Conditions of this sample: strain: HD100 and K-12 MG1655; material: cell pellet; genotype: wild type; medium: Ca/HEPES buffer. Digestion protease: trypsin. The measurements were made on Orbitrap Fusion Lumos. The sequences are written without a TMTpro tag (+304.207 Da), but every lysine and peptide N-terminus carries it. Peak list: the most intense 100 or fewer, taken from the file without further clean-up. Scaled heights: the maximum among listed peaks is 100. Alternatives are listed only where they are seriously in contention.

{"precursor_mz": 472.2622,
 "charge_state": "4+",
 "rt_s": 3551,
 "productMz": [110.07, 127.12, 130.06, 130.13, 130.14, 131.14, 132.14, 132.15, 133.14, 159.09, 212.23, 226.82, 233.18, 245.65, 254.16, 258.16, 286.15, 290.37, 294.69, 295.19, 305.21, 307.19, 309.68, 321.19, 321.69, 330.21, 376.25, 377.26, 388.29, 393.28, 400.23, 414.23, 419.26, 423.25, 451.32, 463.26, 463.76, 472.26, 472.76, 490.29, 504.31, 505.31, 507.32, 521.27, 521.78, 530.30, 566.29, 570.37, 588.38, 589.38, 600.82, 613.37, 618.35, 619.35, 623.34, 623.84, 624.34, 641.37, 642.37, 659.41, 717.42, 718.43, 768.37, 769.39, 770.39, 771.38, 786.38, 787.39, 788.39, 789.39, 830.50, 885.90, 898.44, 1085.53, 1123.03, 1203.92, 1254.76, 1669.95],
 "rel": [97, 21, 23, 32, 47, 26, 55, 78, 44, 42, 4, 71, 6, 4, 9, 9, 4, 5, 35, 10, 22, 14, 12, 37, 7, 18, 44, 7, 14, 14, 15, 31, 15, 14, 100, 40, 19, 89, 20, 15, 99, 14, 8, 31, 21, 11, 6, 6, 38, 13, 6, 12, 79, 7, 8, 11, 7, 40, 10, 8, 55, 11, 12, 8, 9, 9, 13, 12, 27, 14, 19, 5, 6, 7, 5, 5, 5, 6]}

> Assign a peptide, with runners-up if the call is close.
#1 AQHWVDWAHK | 99%

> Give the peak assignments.
451.32 -> y1, 504.31 -> b2, 110.07 -> Imm-H, 472.26 -> prec^4, 132.15 -> reporter ion, 132.14 -> reporter ion, 130.14 -> reporter ion, 376.25 -> b1, 133.14 -> reporter ion, 159.09 -> Imm-W, 641.37 -> b3, 588.38 -> y2, 321.19 -> b3^2, 294.69 -> y2^2, 130.13 -> reporter ion, 414.23 -> b4^2, 521.27 -> b6^2, 131.14 -> reporter ion, 305.21 -> whole tag, 127.12 -> reporter ion, 521.78 -> b6^2 isotope, 330.21 -> y3^2, 505.31 -> b2 isotope, 423.25 -> y4^2, 589.38 -> y2 isotope, 613.37 -> a3, 530.30 -> y6^2, 623.84 -> y7^2 isotope, 295.19 -> y2^2 isotope, 642.37 -> b3 isotope, 258.16 -> internal WV-CO, 623.34 -> y7^2, 659.41 -> y3, 377.26 -> b1 isotope, 321.69 -> b3^2 isotope, 624.34 -> y7^2 2nd isotope, 570.37 -> y2-H2O, 286.15 -> internal WV

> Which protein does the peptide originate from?
Putative universal stress protein (Bd2153, Q6ML65), residues 233 to 242.